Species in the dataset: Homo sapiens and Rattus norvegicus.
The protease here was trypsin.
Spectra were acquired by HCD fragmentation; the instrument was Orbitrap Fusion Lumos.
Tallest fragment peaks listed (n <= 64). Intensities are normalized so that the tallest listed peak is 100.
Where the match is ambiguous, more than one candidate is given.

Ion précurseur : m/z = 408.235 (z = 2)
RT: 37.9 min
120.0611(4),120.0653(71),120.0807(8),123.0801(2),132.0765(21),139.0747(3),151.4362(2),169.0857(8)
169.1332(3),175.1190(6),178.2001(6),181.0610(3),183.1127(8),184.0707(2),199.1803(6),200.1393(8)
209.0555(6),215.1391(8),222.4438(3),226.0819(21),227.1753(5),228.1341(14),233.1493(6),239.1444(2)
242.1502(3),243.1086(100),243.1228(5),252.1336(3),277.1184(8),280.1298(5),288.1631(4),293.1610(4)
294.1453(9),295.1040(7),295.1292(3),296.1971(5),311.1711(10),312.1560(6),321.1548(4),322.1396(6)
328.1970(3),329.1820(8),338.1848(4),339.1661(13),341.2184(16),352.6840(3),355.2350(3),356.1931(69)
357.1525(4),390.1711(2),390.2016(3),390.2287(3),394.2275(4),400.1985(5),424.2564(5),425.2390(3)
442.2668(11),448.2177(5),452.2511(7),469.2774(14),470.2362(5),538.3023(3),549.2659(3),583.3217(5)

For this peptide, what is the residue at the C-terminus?
T (threonine).

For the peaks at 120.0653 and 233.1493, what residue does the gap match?
The distance between the peaks is 113.0840, which fits the residue mass of leucine or isoleucine (L/I), 113.0841.

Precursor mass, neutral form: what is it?
First m/z − 1.00728, then × 2: 814.455 Da.

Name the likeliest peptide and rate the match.
* NQILNLT (0.95)

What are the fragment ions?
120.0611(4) ?,120.0653(71) y1,120.0807(8) ?,123.0801(2) ?,132.0765(21) ?,139.0747(3) ?,151.4362(2) ?,169.0857(8) ?
169.1332(3) ?,175.1190(6) ?,178.2001(6) ?,181.0610(3) ?,183.1127(8) ?,184.0707(2) ?,199.1803(6) internal IL-CO,200.1393(8) internal LN-CO
209.0555(6) ?,215.1391(8) y2-H2O,222.4438(3) ?,226.0819(21) b2-NH3,227.1753(5) internal IL,228.1341(14) internal LN,233.1493(6) y2,239.1444(2) ?
242.1502(3) internal QI,243.1086(100) b2,243.1228(5) ?,252.1336(3) ?,277.1184(8) ?,280.1298(5) ?,288.1631(4) ?,293.1610(4) ?
294.1453(9) ?,295.1040(7) ?,295.1292(3) ?,296.1971(5) ?,311.1711(10) ?,312.1560(6) ?,321.1548(4) ?,322.1396(6) ?
328.1970(3) a3,329.1820(8) y3-H2O,338.1848(4) b3-H2O,339.1661(13) b3-NH3,341.2184(16) internal ILN,352.6840(3) ?,355.2350(3) internal QIL,356.1931(69) b3
357.1525(4) ?,390.1711(2) ?,390.2016(3) ?,390.2287(3) ?,394.2275(4) ?,400.1985(5) ?,424.2564(5) ?,425.2390(3) ?
442.2668(11) y4-H2O,448.2177(5) ?,452.2511(7) b4-NH3,469.2774(14) b4,470.2362(5) ?,538.3023(3) ?,549.2659(3) ?,583.3217(5) b5

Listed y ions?
y1 and y2.

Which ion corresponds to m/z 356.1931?
Peak at m/z 356.1931, assigned b3: the first 3 residues (NQI), charge 1+.

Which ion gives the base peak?
That's b2 at m/z 243.1086, in other words the first 2 residues (NQ), charge 1+.